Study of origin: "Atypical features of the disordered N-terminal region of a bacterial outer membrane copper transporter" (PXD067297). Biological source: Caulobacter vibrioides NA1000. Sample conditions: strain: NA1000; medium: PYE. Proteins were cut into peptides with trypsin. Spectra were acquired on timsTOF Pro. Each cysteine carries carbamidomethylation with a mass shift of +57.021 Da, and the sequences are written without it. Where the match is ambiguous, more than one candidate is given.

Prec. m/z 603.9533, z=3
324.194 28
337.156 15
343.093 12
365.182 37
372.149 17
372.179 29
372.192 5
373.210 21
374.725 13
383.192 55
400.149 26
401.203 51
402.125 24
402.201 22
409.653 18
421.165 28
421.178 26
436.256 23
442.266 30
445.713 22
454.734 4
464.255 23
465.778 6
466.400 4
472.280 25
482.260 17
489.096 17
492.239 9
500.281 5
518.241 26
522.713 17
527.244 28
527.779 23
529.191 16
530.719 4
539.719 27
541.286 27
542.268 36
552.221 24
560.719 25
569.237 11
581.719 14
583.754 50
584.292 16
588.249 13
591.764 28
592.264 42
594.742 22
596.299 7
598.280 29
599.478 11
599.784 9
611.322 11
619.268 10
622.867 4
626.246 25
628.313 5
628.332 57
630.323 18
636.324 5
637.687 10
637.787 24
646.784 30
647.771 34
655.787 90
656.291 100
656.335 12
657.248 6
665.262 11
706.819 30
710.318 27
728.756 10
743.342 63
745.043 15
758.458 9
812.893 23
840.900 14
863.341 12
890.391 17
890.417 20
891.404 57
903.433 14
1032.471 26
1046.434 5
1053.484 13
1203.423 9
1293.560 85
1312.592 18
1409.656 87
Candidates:
1. EGLTVQEYFN(deam)STHGAR: 0.98
Mass error: +2.8 ppm; Intensity explained: 45%; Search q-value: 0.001; Taxon: Caulobacter vibrioides; Observed mass: 1808.838 Da
Marked peaks:
656.29: y11^2+ isotope
655.79: y11^2+
1409.66: y12
1293.56: y11-17
743.34: y7
628.33: b6
383.19: b4-18
401.20: b4
442.27: internal-LTVQ
646.78: y11-18^2+
372.18: y7^2+
598.28: precursor-17^3+
591.76: y10^2+
527.24: y9^2+
541.29: y5
518.24: y9-18^2+
472.28: a5
445.71: y8^2+
373.21: a4
890.42: y8
482.26: b5-18
840.90: y15^2+
1053.48: y9
500.28: b5
628.31: y6